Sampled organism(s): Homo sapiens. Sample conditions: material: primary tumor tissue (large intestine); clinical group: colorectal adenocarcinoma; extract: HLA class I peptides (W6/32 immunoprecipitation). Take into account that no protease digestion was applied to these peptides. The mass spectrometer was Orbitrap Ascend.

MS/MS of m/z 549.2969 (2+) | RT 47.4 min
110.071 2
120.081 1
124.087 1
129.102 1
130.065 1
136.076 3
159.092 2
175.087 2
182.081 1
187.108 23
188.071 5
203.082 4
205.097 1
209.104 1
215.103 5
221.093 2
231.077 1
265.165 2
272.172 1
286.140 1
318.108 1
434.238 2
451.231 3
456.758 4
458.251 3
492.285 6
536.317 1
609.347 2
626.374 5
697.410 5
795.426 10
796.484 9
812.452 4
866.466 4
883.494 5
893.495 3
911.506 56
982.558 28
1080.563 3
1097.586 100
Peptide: DVAPTRPRW (confident, 99%)
Modifications: none
Calculated monoisotopic mass: 1096.5778 Da
Bond coverage: 5 of 8
Protein match: Gamma-tubulin complex component 6 (TUBGCP6, Q96RT7)
Protein's organism: Homo sapiens
Observed mass: 1096.579 Da
Assigned peaks: 159.092 = imm W; 187.108 = a2; 205.097 = y1; 215.103 = b2; 286.140 = b3; 458.251 = y3; 795.426 = y6-NH3; 812.452 = y6; 866.466 = y7-NH3; 883.494 = y7; 893.495 = b8; 982.558 = y8; 1097.586 = p